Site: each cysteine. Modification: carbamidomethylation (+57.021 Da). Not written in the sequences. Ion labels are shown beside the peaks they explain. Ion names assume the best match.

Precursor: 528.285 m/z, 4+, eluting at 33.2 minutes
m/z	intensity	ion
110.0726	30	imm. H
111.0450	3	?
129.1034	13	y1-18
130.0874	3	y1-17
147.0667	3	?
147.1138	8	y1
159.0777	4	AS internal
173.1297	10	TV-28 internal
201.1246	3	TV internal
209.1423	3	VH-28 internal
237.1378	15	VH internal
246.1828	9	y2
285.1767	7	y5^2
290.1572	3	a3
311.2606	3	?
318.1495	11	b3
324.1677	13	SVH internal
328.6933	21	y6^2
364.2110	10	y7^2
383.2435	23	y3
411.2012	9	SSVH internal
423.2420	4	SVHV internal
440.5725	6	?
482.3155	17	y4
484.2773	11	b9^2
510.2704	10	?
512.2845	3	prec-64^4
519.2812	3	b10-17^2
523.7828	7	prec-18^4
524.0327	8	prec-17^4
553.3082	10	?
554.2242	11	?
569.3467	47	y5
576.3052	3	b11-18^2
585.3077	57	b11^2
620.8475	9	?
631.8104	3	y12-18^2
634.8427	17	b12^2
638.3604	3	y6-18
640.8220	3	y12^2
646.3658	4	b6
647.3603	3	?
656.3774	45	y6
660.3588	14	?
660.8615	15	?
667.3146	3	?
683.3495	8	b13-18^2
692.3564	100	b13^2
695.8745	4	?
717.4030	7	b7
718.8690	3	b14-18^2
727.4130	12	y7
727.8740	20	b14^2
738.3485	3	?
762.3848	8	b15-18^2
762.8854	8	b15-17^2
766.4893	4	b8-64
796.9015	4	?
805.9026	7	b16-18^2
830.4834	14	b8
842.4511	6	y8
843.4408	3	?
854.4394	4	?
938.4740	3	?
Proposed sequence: M[+15.9949]GIKTVAIHSDVDASSVHVK (confidence 0.99)
Molecular formula: C90H152N26O30S; Theoretical neutral mass: 2109.0888 Da; Explained intensity: 85%; Bonds covered: 14 of 19; Organism: Homo sapiens

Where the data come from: This one is from Homo sapiens. Digestion enzyme: trypsin. Method used for fragmentation: HCD.